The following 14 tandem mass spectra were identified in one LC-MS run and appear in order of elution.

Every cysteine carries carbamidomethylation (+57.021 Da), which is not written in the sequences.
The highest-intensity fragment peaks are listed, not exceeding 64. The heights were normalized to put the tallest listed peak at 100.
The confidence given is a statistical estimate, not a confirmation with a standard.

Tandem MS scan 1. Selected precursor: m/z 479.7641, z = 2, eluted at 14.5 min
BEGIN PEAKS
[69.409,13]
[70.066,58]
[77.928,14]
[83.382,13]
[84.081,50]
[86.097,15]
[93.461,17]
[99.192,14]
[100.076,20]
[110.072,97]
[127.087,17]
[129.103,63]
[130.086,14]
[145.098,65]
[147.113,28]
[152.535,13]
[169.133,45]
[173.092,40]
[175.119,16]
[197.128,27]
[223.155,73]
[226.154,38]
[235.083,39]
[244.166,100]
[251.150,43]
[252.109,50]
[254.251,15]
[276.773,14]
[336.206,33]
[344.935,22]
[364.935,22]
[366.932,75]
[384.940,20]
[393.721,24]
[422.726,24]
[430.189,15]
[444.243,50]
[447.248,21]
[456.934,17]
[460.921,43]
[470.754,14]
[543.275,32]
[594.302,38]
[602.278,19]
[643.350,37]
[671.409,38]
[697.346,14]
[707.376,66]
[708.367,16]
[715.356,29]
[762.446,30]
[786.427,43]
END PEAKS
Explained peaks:
ion	m/z
y1	147.11
y2	244.17
y4	444.24
b7	715.36
y1-H2O	129.10
y1-NH3	130.09
y2-H2O	226.15
b7-H2O	697.35
p-H2O++	470.75
imm(P)	70.07
imm(K-NH3)	84.08
imm(L/I)	86.10
Top hit: ISEKGEAPK
ID confidence: 0.90
Modified residues: none
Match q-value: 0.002
Measured neutral mass: 957.514 Da
Residues whose order the peaks leave open: I1-G5, E6-A7

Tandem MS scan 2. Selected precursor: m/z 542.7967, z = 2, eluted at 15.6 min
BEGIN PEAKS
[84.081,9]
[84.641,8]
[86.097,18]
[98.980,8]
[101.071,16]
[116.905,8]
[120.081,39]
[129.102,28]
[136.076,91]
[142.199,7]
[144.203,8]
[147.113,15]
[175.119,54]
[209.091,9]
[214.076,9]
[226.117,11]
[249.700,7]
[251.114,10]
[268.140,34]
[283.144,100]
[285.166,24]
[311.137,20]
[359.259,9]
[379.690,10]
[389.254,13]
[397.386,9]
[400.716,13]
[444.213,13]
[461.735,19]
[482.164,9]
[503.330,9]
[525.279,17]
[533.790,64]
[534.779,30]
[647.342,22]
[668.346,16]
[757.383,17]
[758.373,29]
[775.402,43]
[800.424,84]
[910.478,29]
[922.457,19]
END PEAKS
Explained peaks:
ion	m/z
y1	175.12
y7	800.42
y7++	400.72
b2	285.17
b6	668.35
b8	910.48
b2-NH3	268.14
a1	101.07
p-H2O++	533.79
imm(L/I)	86.10
Top hit: QRPATNIER
ID confidence: 0.90
Modified residues: none
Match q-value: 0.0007
Measured neutral mass: 1083.579 Da
Residues whose order the peaks leave open: Q1-R2, P3-N6, I7-E8

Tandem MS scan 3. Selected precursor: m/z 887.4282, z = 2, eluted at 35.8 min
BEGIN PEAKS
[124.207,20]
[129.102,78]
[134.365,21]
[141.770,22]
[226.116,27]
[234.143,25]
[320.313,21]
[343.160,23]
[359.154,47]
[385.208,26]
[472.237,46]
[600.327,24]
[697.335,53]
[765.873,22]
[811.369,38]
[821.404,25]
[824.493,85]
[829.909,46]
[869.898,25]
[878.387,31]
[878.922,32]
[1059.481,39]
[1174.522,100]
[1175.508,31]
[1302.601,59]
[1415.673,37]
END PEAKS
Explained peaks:
ion	m/z
y2	234.14
y7	697.34
y8	811.37
y10	1059.48
y11	1174.52
y12	1302.60
y13	1415.67
y14++	765.87
y15++	829.91
b3	359.15
b4	472.24
b5	600.33
y1-H2O	129.10
y15-NH3++	821.40
b2-H2O	226.12
p-NH3++	878.92
Top hit: DKDLKDTFNTSSSTSK
ID confidence: 0.99
Modified residues: none
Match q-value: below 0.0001
Measured neutral mass: 1772.842 Da
Residues whose order the peaks leave open: T7-F8, T10-T14, S15-K16

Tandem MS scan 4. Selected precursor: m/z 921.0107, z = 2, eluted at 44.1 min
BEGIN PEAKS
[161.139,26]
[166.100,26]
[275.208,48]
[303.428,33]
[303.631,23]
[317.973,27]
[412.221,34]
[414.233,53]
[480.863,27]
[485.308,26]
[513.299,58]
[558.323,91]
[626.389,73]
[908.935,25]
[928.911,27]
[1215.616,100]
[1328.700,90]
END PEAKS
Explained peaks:
ion	m/z
y2	275.21
y5	558.32
y12	1215.62
y13	1328.70
b4	414.23
b5	513.30
b6	626.39
a5	485.31
Top hit: DKVAVIGQSGNLTPADKK
ID confidence: 0.90
Modified residues: none
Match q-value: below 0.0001
Measured neutral mass: 1840.007 Da
Residues whose order the peaks leave open: D1-A4, G7-T13, P14-D16

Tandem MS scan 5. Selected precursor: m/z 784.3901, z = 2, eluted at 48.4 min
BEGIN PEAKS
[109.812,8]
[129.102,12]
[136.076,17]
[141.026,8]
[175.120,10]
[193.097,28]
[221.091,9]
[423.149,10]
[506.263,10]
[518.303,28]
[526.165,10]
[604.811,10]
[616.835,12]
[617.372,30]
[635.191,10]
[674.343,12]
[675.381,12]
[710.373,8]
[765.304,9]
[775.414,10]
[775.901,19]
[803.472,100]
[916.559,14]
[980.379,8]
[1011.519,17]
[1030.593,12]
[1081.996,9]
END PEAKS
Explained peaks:
ion	m/z
y4	518.30
y5	617.37
y7	803.47
y8	916.56
y9	1030.59
y11++	616.84
y12++	674.34
b2	221.09
b4	423.15
b7	765.30
y1-H2O	129.10
b6-NH3	635.19
a2	193.10
imm(Y)	136.08
Top hit: GYDSDNISVVTNRK
ID confidence: 0.99
Modified residues: none
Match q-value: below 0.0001
Measured neutral mass: 1566.766 Da
Residues whose order the peaks leave open: G1-Y2, S8-V9, T11-K14

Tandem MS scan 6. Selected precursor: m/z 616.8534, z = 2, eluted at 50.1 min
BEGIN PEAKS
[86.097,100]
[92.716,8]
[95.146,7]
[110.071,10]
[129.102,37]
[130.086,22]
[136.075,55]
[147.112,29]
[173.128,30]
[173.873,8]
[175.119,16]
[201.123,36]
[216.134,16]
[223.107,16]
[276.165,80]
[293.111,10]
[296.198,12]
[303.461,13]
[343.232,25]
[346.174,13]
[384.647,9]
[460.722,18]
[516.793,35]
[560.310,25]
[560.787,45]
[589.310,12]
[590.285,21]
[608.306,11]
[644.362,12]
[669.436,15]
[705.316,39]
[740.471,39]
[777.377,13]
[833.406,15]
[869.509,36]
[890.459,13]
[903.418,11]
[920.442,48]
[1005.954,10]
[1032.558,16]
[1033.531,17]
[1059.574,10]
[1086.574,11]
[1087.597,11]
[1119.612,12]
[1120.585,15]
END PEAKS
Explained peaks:
ion	m/z
y1	147.11
y3	343.23
y6	669.44
y7	740.47
y8	869.51
y9	1032.56
y9++	516.79
y10	1119.61
y10++	560.31
b2	201.12
b7	777.38
b8	890.46
b10	1086.57
y1-H2O	129.10
y1-NH3	130.09
b3-H2O	346.17
a2	173.13
int(YE)	293.11
imm(L/I)	86.10
imm(Y)	136.08
Top hit: LSYEAGRIPVK
ID confidence: 0.99
Modified residues: none
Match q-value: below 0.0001
Measured neutral mass: 1231.692 Da
Residues whose order the peaks leave open: G6-R7, P9-V10

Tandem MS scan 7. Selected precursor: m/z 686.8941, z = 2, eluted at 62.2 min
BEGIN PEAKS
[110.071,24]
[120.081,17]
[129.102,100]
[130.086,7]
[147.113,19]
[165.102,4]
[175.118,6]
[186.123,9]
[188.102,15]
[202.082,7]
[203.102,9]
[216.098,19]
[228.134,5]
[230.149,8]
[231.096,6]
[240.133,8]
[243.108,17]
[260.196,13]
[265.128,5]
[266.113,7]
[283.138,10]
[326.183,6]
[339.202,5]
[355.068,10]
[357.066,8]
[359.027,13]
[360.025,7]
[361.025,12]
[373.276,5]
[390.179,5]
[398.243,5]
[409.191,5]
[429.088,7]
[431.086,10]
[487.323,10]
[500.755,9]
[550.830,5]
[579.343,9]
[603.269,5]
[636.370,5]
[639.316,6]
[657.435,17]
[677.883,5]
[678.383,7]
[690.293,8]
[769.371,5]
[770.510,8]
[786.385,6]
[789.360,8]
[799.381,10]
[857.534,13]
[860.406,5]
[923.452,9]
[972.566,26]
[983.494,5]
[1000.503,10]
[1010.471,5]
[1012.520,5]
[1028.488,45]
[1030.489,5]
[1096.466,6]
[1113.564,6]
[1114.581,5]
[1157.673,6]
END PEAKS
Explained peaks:
ion	m/z
y1	147.11
y2	260.20
y3	373.28
y4	487.32
y6	657.44
y7	770.51
y8	857.53
y9	972.57
y10++	550.83
y11	1157.67
y11++	579.34
y12++	636.37
b2	216.10
b6	603.27
b10	1000.50
b10++	500.76
y1-H2O	129.10
y1-NH3	130.09
b10-NH3	983.49
a2	188.10
p-H2O++	677.88
p-NH3++	678.38
Top hit: TNGKDSIGINIIK
ID confidence: 0.99
Modified residues: none
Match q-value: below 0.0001
Measured neutral mass: 1371.774 Da
Residues whose order the peaks leave open: G8-I9
Probably mixed in: NTKPAAVNWFHS, 2+, precursor 686.34. Ions: y2 243.11, y5 690.29, y6 789.36, y7 860.41, y9 1028.49

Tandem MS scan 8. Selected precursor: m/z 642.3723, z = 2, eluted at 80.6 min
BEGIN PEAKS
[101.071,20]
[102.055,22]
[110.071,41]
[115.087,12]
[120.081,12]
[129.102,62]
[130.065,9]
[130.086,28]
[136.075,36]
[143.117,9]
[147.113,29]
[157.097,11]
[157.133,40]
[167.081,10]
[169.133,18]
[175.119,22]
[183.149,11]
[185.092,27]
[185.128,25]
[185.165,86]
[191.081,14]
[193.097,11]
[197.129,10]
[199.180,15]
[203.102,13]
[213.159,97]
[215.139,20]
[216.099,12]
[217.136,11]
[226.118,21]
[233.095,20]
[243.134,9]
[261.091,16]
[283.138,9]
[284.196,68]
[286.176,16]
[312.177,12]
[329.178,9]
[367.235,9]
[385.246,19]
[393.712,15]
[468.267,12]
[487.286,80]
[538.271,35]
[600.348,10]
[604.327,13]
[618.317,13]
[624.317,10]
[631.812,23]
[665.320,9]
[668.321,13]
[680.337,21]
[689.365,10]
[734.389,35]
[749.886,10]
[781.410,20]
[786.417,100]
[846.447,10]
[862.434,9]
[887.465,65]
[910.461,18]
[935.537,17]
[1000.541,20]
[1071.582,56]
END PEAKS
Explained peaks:
ion	m/z
y1	147.11
y5	487.29
y7	689.37
y8	786.42
y8++	393.71
y9	887.47
y10	1000.54
y11	1071.58
b2	213.16
b3	284.20
y1-H2O	129.10
y1-NH3	130.09
a2	185.17
int(VG)	157.10
int(AI-CO)	157.13
int(PV-CO)	169.13
int(AI)	185.13
int(PV)	197.13
int(IT)	215.14
int(AIT)	286.18
int(VAIT)	385.25
Top hit: IVAITPAMPVGSK
ID confidence: 0.99
Modified residues: none
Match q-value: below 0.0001
Measured neutral mass: 1282.730 Da
Residues whose order the peaks leave open: I1-V2, A7-M8, P9-S12

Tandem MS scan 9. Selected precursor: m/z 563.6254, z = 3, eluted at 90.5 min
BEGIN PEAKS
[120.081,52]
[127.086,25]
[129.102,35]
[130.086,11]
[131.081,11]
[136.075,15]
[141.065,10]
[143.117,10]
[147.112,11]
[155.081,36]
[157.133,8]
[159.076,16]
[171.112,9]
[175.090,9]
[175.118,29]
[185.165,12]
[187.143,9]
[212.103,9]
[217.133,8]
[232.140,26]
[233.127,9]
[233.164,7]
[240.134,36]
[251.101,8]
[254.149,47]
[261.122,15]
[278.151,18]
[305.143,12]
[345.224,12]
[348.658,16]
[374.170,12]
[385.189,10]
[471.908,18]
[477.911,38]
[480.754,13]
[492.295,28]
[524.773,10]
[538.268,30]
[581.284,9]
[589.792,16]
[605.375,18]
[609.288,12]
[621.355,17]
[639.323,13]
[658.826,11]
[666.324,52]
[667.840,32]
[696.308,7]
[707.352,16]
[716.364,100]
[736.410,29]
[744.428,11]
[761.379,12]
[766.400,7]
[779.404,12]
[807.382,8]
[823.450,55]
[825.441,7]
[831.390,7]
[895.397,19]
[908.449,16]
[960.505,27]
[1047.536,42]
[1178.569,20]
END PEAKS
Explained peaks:
ion	m/z
y1	175.12
y3	345.22
y4	492.30
y5	605.38
y6	736.41
y7	823.45
y8	960.51
y8++	480.75
y9	1047.54
y10	1178.57
y10++	589.79
y11++	639.32
y12++	667.84
y13++	716.36
y13+++	477.91
b2	159.08
y10-NH3++	581.28
y12-H2O++	658.83
y13-H2O++	707.35
b2-H2O	141.07
b3-H2O	240.13
a2	131.08
int(PG-CO)	127.09
int(AV-CO)	143.12
int(PG)	155.08
int(AV)	171.11
int(VPG)	254.15
int(PGVM)	385.19
imm(F)	120.08
Top hit: ASVPGVMSHSMIFAVR
ID confidence: 0.99
Modified residues: none
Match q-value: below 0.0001
Measured neutral mass: 1687.854 Da
Residues whose order the peaks leave open: A1-S2, A14-V15

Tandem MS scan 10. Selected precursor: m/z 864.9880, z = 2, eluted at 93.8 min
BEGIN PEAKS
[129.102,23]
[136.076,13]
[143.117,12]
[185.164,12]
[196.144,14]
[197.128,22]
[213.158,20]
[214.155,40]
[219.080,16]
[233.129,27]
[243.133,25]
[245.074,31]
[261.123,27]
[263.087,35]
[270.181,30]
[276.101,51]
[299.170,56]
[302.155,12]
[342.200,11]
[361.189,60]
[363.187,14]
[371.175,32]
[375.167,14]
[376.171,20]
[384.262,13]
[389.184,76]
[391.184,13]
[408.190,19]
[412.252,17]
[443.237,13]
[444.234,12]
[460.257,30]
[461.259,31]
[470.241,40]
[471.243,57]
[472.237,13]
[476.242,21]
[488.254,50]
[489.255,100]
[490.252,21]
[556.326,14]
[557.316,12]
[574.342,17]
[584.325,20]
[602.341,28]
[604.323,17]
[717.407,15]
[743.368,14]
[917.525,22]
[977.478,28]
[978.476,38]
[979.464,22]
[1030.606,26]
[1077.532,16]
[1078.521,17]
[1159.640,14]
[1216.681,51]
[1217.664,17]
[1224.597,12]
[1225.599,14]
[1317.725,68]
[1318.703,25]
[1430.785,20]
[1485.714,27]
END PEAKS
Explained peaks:
ion	m/z
y5	604.32
y6	717.41
y8	917.53
y9	1030.61
y10	1159.64
y11	1216.68
y12	1317.73
y13	1430.79
b3	299.17
b4	412.25
y1-H2O	129.10
a2	143.12
Top hit: LGQLTGELSLIEKAEK
ID confidence: 0.99
Modified residues: none
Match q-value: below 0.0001
Measured neutral mass: 1727.961 Da
Residues whose order the peaks leave open: L1-Q3, S9-L10, E12-K16

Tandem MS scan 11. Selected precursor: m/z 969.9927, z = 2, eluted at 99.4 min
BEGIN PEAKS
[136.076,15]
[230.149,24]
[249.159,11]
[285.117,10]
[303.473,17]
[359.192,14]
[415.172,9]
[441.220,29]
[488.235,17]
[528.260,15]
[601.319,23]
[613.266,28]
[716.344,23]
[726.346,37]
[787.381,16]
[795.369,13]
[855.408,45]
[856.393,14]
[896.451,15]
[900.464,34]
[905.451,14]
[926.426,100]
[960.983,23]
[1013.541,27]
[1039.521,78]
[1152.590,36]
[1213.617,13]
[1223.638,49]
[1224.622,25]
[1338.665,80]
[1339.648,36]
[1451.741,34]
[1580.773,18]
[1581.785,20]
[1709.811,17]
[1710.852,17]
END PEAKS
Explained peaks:
ion	m/z
y2	285.12
y3	441.22
y5	613.27
y6	726.35
y7	855.41
y8	926.43
y9	1039.52
y10	1152.59
y11	1223.64
y12	1338.67
y13	1451.74
y14	1580.77
y15	1709.81
b2	230.15
b3	359.19
b4	488.24
b5	601.32
b6	716.34
b7	787.38
b8	900.46
b9	1013.54
b11	1213.62
b16++	896.45
p-H2O++	960.98
y14 isotope	1581.79
Top hit: TKEEIDALIAELGDRHE
ID confidence: 0.99
Modified residues: none
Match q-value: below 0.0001
Measured neutral mass: 1937.971 Da
Residues whose order the peaks leave open: T1-K2, G13-D14

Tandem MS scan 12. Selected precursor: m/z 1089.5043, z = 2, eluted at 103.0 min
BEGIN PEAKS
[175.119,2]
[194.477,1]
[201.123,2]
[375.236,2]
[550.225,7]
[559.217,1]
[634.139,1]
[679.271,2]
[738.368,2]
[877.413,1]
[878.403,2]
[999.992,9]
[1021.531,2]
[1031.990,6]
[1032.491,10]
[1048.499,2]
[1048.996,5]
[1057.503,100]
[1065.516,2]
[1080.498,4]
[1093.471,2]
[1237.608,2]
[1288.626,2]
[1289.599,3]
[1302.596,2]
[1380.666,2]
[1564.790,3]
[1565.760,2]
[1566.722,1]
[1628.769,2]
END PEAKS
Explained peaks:
ion	m/z
y1	175.12
y3	375.24
y6	738.37
y14	1628.77
y17++	1031.99
b4	550.23
b5	679.27
b7	877.41
b9	1093.47
y9-CH4SO	1021.53
y11-CH4SO	1237.61
y14-CH4SO	1564.79
y17-CH4SO++	999.99
p-CH4SO++	1057.50
p-H2O++	1080.50
y17++ isotope	1032.49
Top hit: DRYDEVVSEM[Oxidation]VTYAESLR
ID confidence: 0.90
Modified residues: oxidation on M10
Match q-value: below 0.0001
Measured neutral mass: 2176.994 Da
Residues whose order the peaks leave open: R2-D4, S8-E9, M10-T12, Y13-E15, S16-L17

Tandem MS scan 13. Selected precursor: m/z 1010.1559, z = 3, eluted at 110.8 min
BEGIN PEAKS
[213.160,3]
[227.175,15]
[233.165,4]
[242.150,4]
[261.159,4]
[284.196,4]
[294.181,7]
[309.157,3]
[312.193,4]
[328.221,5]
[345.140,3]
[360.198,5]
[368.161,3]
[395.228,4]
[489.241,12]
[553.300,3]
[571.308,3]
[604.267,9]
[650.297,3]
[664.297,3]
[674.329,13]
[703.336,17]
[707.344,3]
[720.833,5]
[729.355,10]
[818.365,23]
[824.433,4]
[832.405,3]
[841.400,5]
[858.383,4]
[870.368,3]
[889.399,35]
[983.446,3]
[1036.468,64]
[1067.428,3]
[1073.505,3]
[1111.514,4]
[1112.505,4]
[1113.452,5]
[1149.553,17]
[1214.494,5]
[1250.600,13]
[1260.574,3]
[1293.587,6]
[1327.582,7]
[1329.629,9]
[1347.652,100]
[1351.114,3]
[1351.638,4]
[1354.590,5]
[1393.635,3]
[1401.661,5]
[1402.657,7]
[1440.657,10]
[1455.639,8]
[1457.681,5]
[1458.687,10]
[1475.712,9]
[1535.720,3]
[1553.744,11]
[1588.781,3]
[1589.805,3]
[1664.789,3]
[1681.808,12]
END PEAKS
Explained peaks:
ion	m/z
y3	360.20
y4	489.24
y5	604.27
y6	703.34
y7	818.37
y8	889.40
y9	1036.47
y10	1149.55
y11	1250.60
y12	1347.65
y12++	674.33
y13	1475.71
y14	1588.78
y25++	1351.11
b2	227.18
b3	328.22
b6	571.31
b9	858.38
b11	1073.51
b13	1293.59
b14	1440.66
b14++	720.83
b15	1553.74
b16	1681.81
b16++	841.40
y12-H2O	1329.63
y13-NH3	1458.69
y13-H2O++	729.36
b6-H2O	553.30
b15-H2O	1535.72
b16-NH3	1664.79
b16-H2O++	832.41
int(FI-CO)	233.17
int(IQ)	242.15
int(FI)	261.16
int(PTI-H2O)	294.18
int(PTI)	312.19
int(TGGE)	345.14
int(GYF)	368.16
Top hit: LLTGGEGDDSKGYFIQPTIFADVDENAR
ID confidence: 0.99
Modified residues: none
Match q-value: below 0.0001
Measured neutral mass: 3027.446 Da
Residues whose order the peaks leave open: G4-E6, G7-D9, S10-K11, G12-Y13, N26-R28

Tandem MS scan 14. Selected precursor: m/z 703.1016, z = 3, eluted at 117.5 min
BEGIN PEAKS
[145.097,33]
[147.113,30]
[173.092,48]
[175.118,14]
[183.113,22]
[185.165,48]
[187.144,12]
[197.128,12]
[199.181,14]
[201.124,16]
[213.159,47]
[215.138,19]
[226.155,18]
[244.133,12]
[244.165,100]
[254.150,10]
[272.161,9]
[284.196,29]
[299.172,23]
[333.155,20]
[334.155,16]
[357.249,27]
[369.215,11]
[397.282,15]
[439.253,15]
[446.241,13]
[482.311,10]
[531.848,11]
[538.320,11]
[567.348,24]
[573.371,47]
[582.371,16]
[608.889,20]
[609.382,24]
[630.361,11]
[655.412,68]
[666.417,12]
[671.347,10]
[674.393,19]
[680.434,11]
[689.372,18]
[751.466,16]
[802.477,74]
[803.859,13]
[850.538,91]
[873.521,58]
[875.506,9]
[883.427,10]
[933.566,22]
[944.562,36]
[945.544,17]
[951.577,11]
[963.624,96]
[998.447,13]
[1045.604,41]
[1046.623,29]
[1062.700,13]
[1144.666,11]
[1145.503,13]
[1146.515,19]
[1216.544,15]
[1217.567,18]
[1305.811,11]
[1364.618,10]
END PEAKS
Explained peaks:
ion	m/z
y1	147.11
y2	244.17
y3	357.25
y6	655.41
y7	802.48
y8	873.52
y9	944.56
y10	1045.60
y11	1144.67
b2	213.16
b3	284.20
b4	397.28
b8	850.54
b9	963.62
b9++	482.31
b10	1062.70
b10++	531.85
b11++	582.37
b13	1305.81
y2-H2O	226.16
b11-H2O++	573.37
b12-H2O++	608.89
b12-NH3++	609.38
a2	185.17
int(TA-CO)	145.10
int(TA)	173.09
int(VT-H2O)	183.11
int(VT)	201.12
int(VTA-H2O)	254.15
int(VTA)	272.16
int(GQI)	299.17
int(FGQ)	333.16
int(PDLI)	439.25
int(FGQI)	446.24
int(PDLIV)	538.32
Top hit: VLALKPDLIVTAAFGQILPK
ID confidence: 0.99
Modified residues: none
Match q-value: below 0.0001
Measured neutral mass: 2106.283 Da
Residues whose order the peaks leave open: V1-L2, K5-L8, G15-I17

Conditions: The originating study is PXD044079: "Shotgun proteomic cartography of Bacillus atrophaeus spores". The sample derives from Bacillus atrophaeus ATCC 9372. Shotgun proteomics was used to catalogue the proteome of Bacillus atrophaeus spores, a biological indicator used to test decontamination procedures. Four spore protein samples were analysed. Recorded for this sample: strain: ATCC 9372; material: spores; extract: SDS-PAGE single band, trypsin digest. Digestion of the proteins employed trypsin. The measurements were made on Q Exactive HF.